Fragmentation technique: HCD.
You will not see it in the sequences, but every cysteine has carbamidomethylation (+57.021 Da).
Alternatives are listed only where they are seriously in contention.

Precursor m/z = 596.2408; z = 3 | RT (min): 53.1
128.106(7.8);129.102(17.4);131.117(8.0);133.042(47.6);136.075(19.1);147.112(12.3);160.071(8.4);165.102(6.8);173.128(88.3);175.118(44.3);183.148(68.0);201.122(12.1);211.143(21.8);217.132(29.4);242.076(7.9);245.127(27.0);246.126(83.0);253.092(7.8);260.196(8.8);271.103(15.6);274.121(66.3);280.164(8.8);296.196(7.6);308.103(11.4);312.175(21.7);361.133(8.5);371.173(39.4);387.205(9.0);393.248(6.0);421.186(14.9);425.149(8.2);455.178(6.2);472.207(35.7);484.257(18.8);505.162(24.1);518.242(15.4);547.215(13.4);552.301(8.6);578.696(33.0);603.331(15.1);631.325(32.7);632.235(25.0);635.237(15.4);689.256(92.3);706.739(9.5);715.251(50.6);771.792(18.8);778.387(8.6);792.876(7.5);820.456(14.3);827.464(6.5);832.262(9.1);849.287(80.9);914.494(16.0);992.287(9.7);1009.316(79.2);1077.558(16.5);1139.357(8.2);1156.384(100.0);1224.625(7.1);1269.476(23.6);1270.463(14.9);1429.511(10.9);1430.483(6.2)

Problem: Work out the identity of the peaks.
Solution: 175.118: y1 +R, 312.175: y2 +H, 472.207: y3 +C, 632.235: y4 +C, 689.256: y5 +G, 849.287: y6 +C, 425.149: y6²⁺, 1009.316: y7 +C, 505.162: y7²⁺, 1156.384: y8 +F, 578.696: y8²⁺, 1269.476: y9 +I, 635.237: y9²⁺, 715.251: y10²⁺ +C, 771.792: y11²⁺ +I, 547.215: y12³⁺ +P, 245.127: b2 +FP, 518.242: b4 +IC, 631.325: b5 +I, 778.387: b6 +F, 455.178: y3-NH3, 832.262: y6-NH3, 992.287: y7-NH3, 1139.357: y8-NH3, 706.739: y10-NH3²⁺, 217.132: a2, 603.331: a5, 183.148: internal PI-CO, 211.143: internal PI, 246.126: internal IC-CO, 274.121: internal IC, 308.103: internal FC, 371.173: internal PIC, 387.205: internal ICI, 421.186: internal CIF, 484.257: internal PICI, 133.042: imm C(cam)

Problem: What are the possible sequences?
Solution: FPICIFCCGCCHR
Confidence: 99%